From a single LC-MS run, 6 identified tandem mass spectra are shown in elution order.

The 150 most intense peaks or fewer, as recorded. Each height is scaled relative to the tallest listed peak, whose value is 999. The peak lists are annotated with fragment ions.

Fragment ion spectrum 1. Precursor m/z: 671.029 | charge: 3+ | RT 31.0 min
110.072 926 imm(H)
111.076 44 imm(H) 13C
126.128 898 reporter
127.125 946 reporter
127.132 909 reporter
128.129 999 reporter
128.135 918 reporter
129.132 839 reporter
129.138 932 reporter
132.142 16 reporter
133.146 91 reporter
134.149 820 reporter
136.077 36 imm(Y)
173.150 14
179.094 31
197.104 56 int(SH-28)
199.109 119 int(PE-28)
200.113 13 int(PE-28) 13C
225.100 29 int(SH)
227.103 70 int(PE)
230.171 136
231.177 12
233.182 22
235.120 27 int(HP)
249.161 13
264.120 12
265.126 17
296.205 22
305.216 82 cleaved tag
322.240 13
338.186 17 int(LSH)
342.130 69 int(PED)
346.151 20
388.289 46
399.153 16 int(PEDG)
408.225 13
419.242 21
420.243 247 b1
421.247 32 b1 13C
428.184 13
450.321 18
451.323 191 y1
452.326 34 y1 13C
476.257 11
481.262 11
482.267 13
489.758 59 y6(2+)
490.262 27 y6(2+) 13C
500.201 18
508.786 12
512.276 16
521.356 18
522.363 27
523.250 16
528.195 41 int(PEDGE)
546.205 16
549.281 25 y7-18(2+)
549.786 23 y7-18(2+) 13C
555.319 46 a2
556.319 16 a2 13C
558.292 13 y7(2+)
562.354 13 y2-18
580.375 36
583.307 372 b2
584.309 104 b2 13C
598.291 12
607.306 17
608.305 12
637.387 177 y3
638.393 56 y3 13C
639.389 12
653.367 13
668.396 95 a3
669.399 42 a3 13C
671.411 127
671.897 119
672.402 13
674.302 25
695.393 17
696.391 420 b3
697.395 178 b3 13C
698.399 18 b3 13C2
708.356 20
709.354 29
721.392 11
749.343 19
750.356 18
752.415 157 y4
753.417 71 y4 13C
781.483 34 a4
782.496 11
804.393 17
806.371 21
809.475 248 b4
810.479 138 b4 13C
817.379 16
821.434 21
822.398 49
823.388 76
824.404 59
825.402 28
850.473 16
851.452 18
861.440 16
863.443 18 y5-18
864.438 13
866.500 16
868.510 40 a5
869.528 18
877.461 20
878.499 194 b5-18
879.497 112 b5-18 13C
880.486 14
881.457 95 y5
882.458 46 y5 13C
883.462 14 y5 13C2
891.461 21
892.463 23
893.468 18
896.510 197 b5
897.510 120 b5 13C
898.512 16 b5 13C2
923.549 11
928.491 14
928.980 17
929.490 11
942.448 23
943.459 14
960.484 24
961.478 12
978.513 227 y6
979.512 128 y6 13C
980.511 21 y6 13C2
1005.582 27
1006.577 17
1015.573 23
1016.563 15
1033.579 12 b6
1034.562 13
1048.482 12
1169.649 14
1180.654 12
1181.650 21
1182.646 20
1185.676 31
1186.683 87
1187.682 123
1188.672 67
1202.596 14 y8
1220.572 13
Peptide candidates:
1) (+304.21)-DYILSHPEDGEK(+304.21) (99%)
Elemental formula: C77[13C]14H141N17[15N]4O29
Protein match: Dedicator of cytokinesis protein 4 (Dock4, P59764)
Taxon: Mus musculus
Residues the ladder does not order: G10-E11

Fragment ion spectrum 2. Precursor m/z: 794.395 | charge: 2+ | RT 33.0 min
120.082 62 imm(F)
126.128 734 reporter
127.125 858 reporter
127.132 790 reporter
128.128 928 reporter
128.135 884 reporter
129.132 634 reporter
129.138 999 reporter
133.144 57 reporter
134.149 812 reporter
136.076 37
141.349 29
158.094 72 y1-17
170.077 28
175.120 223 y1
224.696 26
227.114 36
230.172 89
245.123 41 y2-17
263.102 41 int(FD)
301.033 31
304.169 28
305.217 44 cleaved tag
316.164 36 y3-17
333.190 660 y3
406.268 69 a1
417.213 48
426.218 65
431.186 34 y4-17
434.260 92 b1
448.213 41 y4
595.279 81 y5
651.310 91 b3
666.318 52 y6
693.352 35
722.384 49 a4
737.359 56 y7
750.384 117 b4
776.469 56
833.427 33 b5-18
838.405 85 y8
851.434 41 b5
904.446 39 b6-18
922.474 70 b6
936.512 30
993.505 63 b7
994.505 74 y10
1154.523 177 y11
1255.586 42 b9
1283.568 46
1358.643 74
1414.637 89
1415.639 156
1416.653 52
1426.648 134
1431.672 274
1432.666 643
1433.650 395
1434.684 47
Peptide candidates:
1) (+304.21)-EC(+57.02)GVTAAFDASR (99%)
Elemental formula: C60[13C]7H107N17[15N]2O23S
Protein match: Numb-like protein (Numbl, O08919)
Taxon: Mus musculus
Residues the ladder does not order: A10-S11

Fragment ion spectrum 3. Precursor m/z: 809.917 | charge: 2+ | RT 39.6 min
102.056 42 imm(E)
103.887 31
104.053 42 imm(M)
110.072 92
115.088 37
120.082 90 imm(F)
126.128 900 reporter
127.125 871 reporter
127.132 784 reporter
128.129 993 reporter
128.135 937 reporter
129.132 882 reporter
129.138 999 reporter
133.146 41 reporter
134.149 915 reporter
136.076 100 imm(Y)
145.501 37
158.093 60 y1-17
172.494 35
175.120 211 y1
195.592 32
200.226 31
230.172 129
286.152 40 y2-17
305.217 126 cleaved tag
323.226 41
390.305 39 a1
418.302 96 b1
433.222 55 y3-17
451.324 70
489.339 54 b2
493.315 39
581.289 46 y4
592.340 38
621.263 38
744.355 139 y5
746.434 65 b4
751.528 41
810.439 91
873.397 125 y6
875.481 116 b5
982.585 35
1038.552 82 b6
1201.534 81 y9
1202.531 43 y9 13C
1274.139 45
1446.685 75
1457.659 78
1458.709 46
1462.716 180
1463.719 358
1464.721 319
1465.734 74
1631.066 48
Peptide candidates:
1) (+304.21)-IAQEEYMFQR (99%)
Elemental formula: C66[13C]7H112N16[15N]2O21S
Protein match: Connector enhancer of kinase suppressor of ras 2 (Cnksr2, Q80YA9)
Taxon: Mus musculus
Residues the ladder does not order: Q3-E4, M7-Q9

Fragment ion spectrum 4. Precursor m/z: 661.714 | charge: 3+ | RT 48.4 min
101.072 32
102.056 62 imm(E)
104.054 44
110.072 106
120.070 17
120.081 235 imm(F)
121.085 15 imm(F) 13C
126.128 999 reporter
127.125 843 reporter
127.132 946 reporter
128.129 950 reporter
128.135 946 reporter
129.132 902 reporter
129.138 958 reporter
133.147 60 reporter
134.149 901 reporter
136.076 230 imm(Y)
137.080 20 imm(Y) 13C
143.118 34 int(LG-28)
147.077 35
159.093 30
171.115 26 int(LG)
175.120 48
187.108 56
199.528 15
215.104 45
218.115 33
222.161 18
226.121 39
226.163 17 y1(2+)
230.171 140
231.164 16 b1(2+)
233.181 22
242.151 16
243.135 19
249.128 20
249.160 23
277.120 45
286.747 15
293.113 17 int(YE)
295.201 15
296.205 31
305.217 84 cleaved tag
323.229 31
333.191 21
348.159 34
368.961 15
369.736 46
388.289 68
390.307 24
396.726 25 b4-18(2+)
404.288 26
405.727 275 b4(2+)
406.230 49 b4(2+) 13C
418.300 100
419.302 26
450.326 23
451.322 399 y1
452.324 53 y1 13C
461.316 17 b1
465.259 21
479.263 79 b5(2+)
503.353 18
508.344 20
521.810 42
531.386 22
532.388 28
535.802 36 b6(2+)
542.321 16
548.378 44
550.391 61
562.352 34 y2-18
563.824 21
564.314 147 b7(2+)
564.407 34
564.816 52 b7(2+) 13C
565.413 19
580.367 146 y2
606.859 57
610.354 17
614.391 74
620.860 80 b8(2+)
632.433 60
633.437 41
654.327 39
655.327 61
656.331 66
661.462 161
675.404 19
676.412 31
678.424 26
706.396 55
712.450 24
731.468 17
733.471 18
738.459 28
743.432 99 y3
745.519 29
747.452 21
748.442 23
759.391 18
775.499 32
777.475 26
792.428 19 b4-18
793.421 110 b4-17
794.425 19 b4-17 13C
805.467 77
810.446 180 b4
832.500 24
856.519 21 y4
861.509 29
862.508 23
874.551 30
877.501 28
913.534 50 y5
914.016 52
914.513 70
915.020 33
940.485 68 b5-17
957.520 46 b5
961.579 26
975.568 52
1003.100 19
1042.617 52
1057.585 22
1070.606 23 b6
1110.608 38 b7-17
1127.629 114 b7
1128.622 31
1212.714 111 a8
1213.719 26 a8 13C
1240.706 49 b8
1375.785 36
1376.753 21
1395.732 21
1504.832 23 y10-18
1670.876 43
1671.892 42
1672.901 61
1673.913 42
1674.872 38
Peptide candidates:
1) (+304.21)-RFSDFLGLYEK(+304.21) (99%)
Elemental formula: C81[13C]14H145N17[15N]4O24
Protein match: Sorting nexin-1 (Snx1, Q9WV80)
Taxon: Mus musculus
Residues the ladder does not order: F2-D4

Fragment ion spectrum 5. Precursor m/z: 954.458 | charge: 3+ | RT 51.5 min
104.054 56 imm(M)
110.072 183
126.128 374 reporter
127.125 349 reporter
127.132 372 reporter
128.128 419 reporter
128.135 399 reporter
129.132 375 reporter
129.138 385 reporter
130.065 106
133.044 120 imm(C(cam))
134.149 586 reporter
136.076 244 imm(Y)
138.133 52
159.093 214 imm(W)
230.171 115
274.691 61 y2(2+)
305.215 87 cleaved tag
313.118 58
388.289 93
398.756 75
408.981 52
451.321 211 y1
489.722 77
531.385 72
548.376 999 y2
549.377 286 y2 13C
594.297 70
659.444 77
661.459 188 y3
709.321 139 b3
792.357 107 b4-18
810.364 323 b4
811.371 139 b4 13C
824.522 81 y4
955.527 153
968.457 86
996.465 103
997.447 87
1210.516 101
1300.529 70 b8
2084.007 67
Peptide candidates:
1) (+304.21)-C(+57.02)EDTWSGC(+57.02)IMGDTGYYLPK(+304.21) (90%)
Elemental formula: C113[13C]14H191N25[15N]4O39S3
Protein match: Disintegrin and metalloproteinase domain-containing protein 22 (Adam22, Q9R1V6)
Taxon: Mus musculus
Residues the ladder does not order: C1-D3, W5-C8, I9-Y15

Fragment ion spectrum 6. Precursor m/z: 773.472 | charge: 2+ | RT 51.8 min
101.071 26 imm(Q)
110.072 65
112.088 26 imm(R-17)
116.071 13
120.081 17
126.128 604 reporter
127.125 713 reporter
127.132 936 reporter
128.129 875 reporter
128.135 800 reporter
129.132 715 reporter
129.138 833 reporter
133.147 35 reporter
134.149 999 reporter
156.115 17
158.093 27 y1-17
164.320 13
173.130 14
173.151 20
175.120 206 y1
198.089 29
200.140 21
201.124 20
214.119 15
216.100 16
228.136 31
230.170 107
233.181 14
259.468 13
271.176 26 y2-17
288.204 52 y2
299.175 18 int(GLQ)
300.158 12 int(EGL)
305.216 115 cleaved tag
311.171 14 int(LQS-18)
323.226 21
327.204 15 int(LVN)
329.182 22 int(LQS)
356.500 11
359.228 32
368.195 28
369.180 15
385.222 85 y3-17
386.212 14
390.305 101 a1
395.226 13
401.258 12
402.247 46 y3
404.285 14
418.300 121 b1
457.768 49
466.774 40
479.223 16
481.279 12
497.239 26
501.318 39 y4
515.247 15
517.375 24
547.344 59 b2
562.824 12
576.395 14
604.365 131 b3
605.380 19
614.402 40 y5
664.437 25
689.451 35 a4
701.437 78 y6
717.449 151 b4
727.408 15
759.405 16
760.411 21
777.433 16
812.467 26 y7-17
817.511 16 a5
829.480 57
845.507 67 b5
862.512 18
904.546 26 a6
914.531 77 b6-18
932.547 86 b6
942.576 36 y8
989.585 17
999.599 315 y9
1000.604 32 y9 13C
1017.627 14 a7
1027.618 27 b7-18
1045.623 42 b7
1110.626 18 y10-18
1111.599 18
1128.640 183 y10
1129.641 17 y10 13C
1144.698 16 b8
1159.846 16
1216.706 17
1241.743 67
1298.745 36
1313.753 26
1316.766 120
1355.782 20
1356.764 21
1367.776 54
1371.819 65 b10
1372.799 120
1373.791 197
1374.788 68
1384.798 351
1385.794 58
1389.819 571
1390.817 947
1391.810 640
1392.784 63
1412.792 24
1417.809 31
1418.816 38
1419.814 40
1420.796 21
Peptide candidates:
1) (+304.21)-IEGLQSLVNLR (99%)
Elemental formula: C62[13C]7H121N17[15N]2O20
Protein match: Protein phosphatase 1 regulatory subunit 7 (Ppp1r7, Q3UM45)
Taxon: Mus musculus
Residues the ladder does not order: none

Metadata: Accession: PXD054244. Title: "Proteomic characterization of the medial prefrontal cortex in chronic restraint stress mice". The material is from Mus musculus. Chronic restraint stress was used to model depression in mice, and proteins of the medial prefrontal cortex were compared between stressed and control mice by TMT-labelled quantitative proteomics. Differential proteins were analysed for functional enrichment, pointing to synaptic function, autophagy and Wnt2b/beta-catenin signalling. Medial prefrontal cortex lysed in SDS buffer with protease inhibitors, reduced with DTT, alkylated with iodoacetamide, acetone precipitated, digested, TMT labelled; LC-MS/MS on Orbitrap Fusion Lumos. Sample details: material: medial prefrontal cortex. Digestion protease: trypsin. Which instrument? Orbitrap Fusion Lumos.